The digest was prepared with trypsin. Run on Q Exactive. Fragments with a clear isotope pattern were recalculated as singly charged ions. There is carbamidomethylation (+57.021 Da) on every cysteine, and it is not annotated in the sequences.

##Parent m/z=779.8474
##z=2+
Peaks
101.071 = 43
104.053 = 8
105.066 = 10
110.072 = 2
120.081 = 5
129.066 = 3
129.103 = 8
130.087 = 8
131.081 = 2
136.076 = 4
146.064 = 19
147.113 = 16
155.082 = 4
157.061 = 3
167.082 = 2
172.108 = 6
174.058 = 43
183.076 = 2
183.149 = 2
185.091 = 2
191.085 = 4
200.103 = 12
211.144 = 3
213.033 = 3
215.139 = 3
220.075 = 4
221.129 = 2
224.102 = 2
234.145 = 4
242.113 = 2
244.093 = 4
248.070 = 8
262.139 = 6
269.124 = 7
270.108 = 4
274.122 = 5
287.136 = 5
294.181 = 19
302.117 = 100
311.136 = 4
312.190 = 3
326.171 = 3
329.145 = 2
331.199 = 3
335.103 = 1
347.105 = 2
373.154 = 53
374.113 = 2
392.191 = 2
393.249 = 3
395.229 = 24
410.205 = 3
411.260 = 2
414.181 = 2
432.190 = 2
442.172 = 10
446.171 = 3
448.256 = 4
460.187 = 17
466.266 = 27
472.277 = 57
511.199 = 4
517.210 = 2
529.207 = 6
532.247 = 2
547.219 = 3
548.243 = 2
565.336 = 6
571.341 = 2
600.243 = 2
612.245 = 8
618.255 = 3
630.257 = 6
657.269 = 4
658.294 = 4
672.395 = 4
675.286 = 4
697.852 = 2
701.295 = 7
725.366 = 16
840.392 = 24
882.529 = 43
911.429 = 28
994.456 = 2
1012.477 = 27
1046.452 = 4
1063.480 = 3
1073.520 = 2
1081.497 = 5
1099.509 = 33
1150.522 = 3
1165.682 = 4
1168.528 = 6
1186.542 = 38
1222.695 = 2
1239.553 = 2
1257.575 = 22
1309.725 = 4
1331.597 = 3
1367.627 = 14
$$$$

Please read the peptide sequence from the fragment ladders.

A precursor at m/z 779.8474 with charge 2+ means a neutral mass of 1557.680 Da.

y series, read from the C-terminus, beginning at water plus a proton (19.018):
y1 147.113: +128.095 = K
y2 294.181: +147.068 = F
y3 395.229: +101.048 = T
y4 466.266: +71.037 = A
y5 565.336: +99.070 = V
y6 725.366: +160.030 = C(+57.02)
y7 840.392: +115.026 = D
y8 911.429: +71.037 = A
y9 1012.477: +101.048 = T
y10 1099.509: +87.032 = S
y11 1186.542: +87.033 = S
y12 1257.575: +71.033 = A
What is left from the last y ion to MH+: 301.11 = a gap, perhaps D + W

With a proton (1.007) as the starting point, the b ladder from the N-terminus reads:
b1 174.058: +173.051 = M with the terminal +42.01
b2 302.117: +128.059 = Q
b3 373.154: +71.037 = A
b4 460.187: +87.033 = S
b5 547.219: +87.032 = S

For the matched peptide, [Acetyl]-MQASSTADCVATFK, the calculated mass is 1557.680 Da.

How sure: 99%
Matched peaks: Imm-Q = 101.07, Imm-M = 104.05, Imm-F = 120.08, y1-H2O = 129.10, y1-NH3 = 130.09, a1 = 146.06, y1 = 147.11, int QA-CO = 172.11, b1 = 174.06, int QA = 200.10, int QAS-H2O = 269.12, a2 = 274.12, int QAS = 287.14, y2 = 294.18, b2 = 302.12, int ADC = 347.11, b3 = 373.15, y3 = 395.23, a4 = 432.19, b4-H2O = 442.17, int ADCV = 446.17, y4-H2O = 448.26, b4 = 460.19, y4 = 466.27, b5-H2O = 529.21, b5 = 547.22, y5 = 565.34, b6-H2O = 630.26, b7-H2O = 701.30, y6 = 725.37, y7 = 840.39, y8 = 911.43, y9 = 1012.48, y10-H2O = 1081.50, y10 = 1099.51, y11-H2O = 1168.53, y11 = 1186.54, y12 = 1257.58, y13-H2O = 1367.63